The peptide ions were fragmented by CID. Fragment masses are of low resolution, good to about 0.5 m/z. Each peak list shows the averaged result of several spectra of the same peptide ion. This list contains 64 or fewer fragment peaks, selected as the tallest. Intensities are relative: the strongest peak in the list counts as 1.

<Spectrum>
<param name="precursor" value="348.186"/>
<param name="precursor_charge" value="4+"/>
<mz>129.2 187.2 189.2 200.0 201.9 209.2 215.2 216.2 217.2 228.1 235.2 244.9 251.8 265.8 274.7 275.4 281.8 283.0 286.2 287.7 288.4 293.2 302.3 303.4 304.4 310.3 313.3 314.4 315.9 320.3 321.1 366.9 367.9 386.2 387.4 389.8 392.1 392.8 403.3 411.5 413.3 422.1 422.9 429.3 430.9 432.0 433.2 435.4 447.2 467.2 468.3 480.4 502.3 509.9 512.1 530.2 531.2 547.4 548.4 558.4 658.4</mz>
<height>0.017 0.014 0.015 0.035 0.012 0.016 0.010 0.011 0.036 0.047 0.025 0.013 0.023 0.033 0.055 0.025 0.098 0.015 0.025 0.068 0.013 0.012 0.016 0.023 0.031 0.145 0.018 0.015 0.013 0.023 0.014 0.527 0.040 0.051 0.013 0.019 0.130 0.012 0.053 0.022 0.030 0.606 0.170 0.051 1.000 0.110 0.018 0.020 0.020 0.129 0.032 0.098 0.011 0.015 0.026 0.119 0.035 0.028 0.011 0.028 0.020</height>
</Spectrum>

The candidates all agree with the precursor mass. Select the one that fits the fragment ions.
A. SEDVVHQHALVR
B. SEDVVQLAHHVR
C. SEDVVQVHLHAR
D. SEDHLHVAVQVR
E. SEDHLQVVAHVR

Answer: B
Number of matched b and y ions: 12 for A, 16 for B, 11 for C, 8 for D and 7 for E.

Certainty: 99%
Annotated peaks:
b2 217.2
y5 2+ 310.3
y6 2+ 366.9
y10 3+ 392.1
b8 2+ 422.1
y7 2+ 430.9
y8 2+ 480.4